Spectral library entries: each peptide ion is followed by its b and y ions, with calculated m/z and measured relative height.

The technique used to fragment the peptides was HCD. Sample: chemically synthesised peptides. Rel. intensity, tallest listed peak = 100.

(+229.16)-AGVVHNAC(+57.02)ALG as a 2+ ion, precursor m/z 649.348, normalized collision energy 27
  878.505/5 b7
  807.467/3 b6
  742.330/3 y7
  693.424/8 b5
  611.832/64 b10 2+
  556.366/7 b4
  555.290/100 b9 2+
  519.771/47 b8 2+
  457.297/2 b3
  439.756/25 b7 2+
  420.191/4 y4
  404.237/13 b6 2+
  347.216/4 b5 2+
  189.123/1 y2

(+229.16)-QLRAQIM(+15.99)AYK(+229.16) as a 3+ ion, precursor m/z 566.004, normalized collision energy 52
  1320.730/2 b9
  939.594/3 b6
  826.510/6 b5
  698.451/17 b4
  627.414/4 b3
  610.376/82 y3
  539.339/25 y2
  535.299/4 y7 2+
  471.313/47 b2
  470.301/13 b6 2+
  413.758/21 b5 2+
  376.276/71 y1
  358.229/100 b1
  349.729/5 b4 2+
  314.211/28 b3 2+

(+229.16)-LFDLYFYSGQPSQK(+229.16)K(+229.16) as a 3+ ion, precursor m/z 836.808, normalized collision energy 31
  1627.921/2 y10
  1480.852/6 y9
  1463.741/12 b10
  1335.682/6 b9
  1317.789/12 y8
  1278.661/6 b8
  1230.757/8 y7
  1191.629/14 b7
  1173.736/2 y6
  1083.585/7 y14 2+
  1067.075/2 b14 2+
  1045.677/81 y5
  1028.565/41 b6
  1010.051/5 y13 2+
  952.538/18 y12 2+
  948.624/10 y4
  895.996/10 y11 2+
  881.497/53 b5
  861.592/5 y3
  814.464/18 y10 2+
  740.930/14 y9 2+
  733.534/12 y2
  718.434/37 b4
  659.398/17 y8 2+
  615.882/17 y7 2+
  605.350/90 b3
  587.371/6 y6 2+
  523.342/100 y5 2+
  490.323/17 b2
  431.300/5 y3 2+
  376.276/28 y1
  367.270/3 y2 2+
  343.254/43 b1

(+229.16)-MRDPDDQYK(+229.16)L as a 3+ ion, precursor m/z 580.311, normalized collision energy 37
  1250.567/1 b8
  1107.588/8 y7
  1010.536/1 y6
  959.445/5 b6
  895.509/11 y5
  844.418/3 b5
  780.482/26 y4
  689.862/2 y9 2+
  652.423/16 y3
  632.339/8 b3
  625.787/3 b8 2+
  554.298/1 y7 2+
  544.256/8 b7 2+
  517.312/1 b2
  489.360/23 y2
  480.226/100 b6 2+
  422.713/46 b5 2+
  365.199/1 b4 2+
  361.211/3 b1
  316.673/61 b3 2+
  259.160/5 b2 2+
  132.102/2 y1

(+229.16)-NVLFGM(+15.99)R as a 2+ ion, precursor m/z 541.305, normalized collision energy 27
  907.491/31 b6
  760.456/44 b5
  738.397/17 y6
  703.434/56 b4
  639.328/23 y5
  556.366/88 b3
  526.244/18 y4
  443.282/59 b2
  379.176/9 y3
  344.213/57 b1
  322.154/8 y2
  175.119/100 y1

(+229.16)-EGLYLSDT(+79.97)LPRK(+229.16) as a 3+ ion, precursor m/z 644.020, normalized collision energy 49
  1007.525/5 b7
  892.498/6 b6
  805.466/15 b5
  692.382/52 b4
  629.430/6 y3
  529.318/76 b3
  416.234/53 b2
  376.276/100 y1
  371.760/12 y4 2+
  359.213/29 b1
  315.218/14 y3 2+